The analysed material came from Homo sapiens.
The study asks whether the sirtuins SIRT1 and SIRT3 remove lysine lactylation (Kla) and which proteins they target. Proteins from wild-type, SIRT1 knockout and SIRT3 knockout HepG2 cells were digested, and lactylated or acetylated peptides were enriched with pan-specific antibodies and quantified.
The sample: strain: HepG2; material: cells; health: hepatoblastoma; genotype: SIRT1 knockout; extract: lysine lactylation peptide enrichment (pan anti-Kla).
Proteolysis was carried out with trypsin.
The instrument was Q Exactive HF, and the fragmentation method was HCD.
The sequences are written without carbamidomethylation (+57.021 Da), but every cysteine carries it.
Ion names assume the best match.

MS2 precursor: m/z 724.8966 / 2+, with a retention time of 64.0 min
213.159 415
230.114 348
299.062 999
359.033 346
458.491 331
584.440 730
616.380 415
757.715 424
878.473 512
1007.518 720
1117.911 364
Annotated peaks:
- 616.380: y4
- 878.473: y6
- 1007.518: y7
- 213.159: b2
Likeliest peptide: VLTQEDFQK[Lactyl]IR
Certainty: 40%
Measured neutral mass: 1447.779 Da